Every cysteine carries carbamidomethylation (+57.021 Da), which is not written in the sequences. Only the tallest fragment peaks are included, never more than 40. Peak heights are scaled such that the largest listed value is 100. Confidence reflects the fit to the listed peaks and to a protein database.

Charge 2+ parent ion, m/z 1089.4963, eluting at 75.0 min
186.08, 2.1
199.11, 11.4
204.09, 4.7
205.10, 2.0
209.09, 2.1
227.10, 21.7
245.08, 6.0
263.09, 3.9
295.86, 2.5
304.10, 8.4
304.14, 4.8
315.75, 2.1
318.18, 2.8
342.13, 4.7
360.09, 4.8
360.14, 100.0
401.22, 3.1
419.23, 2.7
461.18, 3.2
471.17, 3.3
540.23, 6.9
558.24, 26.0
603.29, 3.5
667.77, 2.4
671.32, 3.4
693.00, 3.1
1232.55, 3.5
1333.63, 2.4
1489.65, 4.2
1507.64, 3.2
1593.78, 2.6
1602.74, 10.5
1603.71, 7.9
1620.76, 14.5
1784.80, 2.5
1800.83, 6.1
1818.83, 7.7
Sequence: GFITMALNSCHTSSLPTPED
P(correct): 90%
Modified residues: only the fixed ones
Formula: C92H144N24O33S2
Calculated mass: 2176.9769 Da
Precursor mass error: +0.5 ppm
Matched intensity: 85%
Bonds covered: 9 of 19
Cleavage: one end was not made by the enzyme
Peak labels:
360.14 → y(3)
558.24 → y(5)
227.10 → internal PE
1620.76 → b(15)
199.11 → internal PT
1602.74 → b(15)-H2O
1603.71 → b(15)-NH3
1818.83 → b(17)
540.23 → y(5)-H2O
1800.83 → b(17)-H2O
245.08 → y(2)-H2O
342.13 → y(3)-H2O
1489.65 → b(14)-H2O
263.09 → y(2)
603.29 → b(6)-H2O
1232.55 → b(11)
671.32 → y(6)
1507.64 → b(14)
461.18 → y(4)
401.22 → b(4)-H2O
318.18 → b(3)
419.23 → b(4)
209.09 → internal PE-H2O
205.10 → b(2)

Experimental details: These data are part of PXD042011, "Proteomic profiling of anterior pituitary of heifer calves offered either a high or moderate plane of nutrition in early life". Organism: Bos taurus. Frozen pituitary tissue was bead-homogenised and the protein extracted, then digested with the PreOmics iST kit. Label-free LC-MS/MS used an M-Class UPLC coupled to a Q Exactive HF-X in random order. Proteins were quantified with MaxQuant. Experimental condition: material: anterior pituitary; time: 21 weeks of age. Digested with trypsin. Precursor fragmentation: HCD.